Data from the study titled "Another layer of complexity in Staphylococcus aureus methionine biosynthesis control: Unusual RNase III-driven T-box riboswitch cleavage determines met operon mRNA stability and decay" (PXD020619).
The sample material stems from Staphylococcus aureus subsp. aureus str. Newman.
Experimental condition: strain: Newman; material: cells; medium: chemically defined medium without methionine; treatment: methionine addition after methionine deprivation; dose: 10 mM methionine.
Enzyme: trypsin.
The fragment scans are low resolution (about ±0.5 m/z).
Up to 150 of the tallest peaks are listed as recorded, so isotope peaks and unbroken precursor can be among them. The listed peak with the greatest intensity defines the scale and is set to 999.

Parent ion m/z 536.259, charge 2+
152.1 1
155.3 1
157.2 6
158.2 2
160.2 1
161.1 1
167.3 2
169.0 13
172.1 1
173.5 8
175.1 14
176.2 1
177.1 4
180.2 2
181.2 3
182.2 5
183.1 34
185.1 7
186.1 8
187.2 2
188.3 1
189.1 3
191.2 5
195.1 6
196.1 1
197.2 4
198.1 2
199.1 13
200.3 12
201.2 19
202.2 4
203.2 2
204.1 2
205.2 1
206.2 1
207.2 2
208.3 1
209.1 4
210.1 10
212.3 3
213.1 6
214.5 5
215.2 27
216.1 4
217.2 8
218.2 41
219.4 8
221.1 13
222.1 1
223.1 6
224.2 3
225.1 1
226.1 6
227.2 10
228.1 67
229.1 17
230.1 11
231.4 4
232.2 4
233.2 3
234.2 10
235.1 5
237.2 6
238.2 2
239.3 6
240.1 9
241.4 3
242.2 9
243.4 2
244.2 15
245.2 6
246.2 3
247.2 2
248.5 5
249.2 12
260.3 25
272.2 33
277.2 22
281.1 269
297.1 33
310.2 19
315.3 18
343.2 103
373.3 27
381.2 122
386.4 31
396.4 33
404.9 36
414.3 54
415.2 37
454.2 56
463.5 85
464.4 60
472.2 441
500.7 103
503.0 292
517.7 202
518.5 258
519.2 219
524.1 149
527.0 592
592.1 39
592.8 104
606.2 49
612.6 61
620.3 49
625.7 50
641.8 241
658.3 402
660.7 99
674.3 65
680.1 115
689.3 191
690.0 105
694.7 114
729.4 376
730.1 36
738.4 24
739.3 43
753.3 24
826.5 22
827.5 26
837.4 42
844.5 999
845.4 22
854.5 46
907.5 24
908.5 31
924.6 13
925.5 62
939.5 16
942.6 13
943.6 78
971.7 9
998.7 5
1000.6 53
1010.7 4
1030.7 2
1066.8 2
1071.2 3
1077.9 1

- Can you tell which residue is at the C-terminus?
  Lysine, i.e. K.

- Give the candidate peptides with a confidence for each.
  1) AGVDANYYAK [99%]

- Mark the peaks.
  218.2 -> y2 +AK, 381.2 -> y3 +Y, 658.3 -> y5 +NY, 729.4 -> y6 +A, 844.5 -> y7 +D, 943.6 -> y8 +V, 472.2 -> y8++, 1000.6 -> y9 +G, 500.7 -> y9++, 228.1 -> b3 +AGV, 343.2 -> b4 +D, 414.3 -> b5 +A, 854.5 -> b8 +NYY, 827.5 -> y7-NH3, 463.5 -> y8-H2O++, 396.4 -> b5-H2O, 674.3 -> b7-NH3, 837.4 -> b8-NH3, 907.5 -> b9-H2O, 908.5 -> b9-NH3, 527.0 -> precursor-H2O++, 845.4 -> y7 iso1

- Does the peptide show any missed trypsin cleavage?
  No site was missed.